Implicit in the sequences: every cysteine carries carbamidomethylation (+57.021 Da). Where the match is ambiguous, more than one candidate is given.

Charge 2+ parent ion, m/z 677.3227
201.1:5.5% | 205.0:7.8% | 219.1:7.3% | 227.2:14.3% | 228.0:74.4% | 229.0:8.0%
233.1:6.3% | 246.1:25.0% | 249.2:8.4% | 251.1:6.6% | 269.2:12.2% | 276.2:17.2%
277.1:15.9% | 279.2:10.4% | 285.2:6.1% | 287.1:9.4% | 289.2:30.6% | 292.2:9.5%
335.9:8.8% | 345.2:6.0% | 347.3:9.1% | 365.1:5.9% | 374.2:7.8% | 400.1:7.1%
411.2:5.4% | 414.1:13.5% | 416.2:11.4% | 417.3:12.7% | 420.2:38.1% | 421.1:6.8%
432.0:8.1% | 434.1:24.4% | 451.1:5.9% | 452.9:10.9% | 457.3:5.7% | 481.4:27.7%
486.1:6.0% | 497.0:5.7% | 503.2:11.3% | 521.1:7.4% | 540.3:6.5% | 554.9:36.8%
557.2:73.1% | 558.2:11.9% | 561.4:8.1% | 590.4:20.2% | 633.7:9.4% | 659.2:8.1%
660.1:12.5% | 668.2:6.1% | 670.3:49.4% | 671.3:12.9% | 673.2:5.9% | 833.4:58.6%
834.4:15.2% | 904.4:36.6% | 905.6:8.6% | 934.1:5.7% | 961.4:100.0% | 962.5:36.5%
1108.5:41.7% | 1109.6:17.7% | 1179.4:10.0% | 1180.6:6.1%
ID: SSAFGAYLHMGGR [firm]
Monoisotopic mass: 1352.6296 Da
Precursor error: +1.0 ppm
Intensity explained: 73%
Bond coverage: 9 of 12
Protein: Elongation factor Ts (tsf, P80700)
Location: 149-161
Annotated peaks: b3-H2O+ (228.0), b3+ (246.1), y3+ (289.2), y6++ (335.9), a4+ (365.1), y7++ (417.3), y4+ (420.2), y4+ 13C (421.1), y8++ (452.9), y9++ (481.4), b6-H2O+ (503.2), b6+ (521.1), y5-NH3+ (540.3), y10++ (554.9), y5+ (557.2), y5+ 13C (558.2), y11++ or b12++ (590.4), y12++ (633.7), prec-H2O++ (668.2), y6+ (670.3), y6+ 13C (671.3), y7+ (833.4), y7+ 13C (834.4), y8+ (904.4), y8+ 13C (905.6), y9+ (961.4), y9+ 13C (962.5), y10+ (1108.5), y10+ 13C (1109.6), b12+ or y11+ (1179.4)

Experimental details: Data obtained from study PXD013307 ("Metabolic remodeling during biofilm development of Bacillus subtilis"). Origin (species): Bacillus subtilis subsp. subtilis NCIB 3610 = ATCC 6051 = DSM 10. Sample details: strain: NCIB 3610; material: pellicle biofilm cells; time: 28 h. enzyme=trypsin. Dissociation method: HCD. The fragment scans are low resolution (about ±0.5 m/z).